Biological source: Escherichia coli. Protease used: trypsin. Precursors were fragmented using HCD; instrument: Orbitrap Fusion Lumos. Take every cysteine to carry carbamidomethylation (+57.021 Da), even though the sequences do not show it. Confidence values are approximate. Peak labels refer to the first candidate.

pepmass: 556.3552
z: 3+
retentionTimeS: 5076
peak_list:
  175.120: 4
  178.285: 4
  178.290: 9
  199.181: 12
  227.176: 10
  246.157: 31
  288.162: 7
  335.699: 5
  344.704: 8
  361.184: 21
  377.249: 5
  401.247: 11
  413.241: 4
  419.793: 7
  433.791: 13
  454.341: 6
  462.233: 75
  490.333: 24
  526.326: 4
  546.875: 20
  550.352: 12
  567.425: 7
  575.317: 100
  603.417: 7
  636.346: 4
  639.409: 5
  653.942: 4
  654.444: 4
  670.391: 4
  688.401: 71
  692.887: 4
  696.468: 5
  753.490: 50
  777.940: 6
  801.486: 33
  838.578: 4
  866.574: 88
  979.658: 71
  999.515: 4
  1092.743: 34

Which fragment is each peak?
175.120 (y1), 246.157 (y2), 361.184 (y3), 462.233 (y4), 575.317 (y5), 288.162 (y5++), 688.401 (y6), 344.704 (y6++), 801.486 (y7), 401.247 (y7++), 454.341 (b4), 567.425 (b5), 696.468 (b6), 753.490 (b7), 377.249 (b7++), 866.574 (b8), 433.791 (b8++), 979.658 (b9), 490.333 (b9++), 1092.743 (b10), 546.875 (b10++), 603.417 (b11++), 653.942 (b12++), 670.391 (y6-H2O), 335.699 (y6-H2O++), 838.578 (a8), 550.352 (precursor-H2O+++), 199.181 (int II-CO), 227.176 (int II), 413.241 (int ILEG), 654.444 (b12++ 13C)

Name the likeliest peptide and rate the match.
KVIILEGILLLTDAR
Probability correct: 99%